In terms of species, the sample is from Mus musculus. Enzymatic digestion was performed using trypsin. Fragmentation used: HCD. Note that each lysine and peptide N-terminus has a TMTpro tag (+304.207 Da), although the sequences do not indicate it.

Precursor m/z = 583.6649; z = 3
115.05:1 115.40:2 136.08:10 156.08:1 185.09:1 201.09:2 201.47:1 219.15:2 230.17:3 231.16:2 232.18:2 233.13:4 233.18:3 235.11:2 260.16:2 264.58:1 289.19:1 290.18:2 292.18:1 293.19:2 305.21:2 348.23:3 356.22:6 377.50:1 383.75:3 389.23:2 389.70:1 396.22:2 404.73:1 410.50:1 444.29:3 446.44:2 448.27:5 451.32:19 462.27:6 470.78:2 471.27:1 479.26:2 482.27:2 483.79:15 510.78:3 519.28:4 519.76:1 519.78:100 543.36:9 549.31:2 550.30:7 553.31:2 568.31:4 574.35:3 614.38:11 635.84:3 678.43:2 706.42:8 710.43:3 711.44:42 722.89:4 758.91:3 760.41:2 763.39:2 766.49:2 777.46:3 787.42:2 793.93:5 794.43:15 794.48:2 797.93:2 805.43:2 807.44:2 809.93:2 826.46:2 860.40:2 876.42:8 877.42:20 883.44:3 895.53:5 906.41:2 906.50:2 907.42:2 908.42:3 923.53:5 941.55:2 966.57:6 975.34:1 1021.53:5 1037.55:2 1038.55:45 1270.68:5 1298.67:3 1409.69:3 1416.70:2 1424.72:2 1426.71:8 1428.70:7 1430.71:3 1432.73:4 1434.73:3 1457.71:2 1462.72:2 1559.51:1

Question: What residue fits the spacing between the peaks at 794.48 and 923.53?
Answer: A residue mass of 129.04, that of glutamate (E), matches the observed gap of 129.05.

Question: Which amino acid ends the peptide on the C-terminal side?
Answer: Lysine (K).

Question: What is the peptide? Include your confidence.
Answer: RVYAEDPYK (confidence 0.99)

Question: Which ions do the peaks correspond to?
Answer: Y immonium 136.08, internal-AE 201.09, b1^2 231.16, internal-YA 235.11, intact tag 305.21, y3^2 356.22, b4-17^2 389.23, y4-18^2 404.73, y1 451.32, b5^2 462.27, b6-18^2 510.78, b6^2 519.78, b2-17 543.36, b7^2 568.31, y2 614.38, y8-18^2 635.84, b3-17 706.42, y3 711.44, a4 766.49, b4-17 777.46, b4 794.48, y4 826.46, a5 895.53, b5-17 906.50, b5 923.53, b6-17 1021.53, b6 1038.55, a8 1270.68, b8 1298.67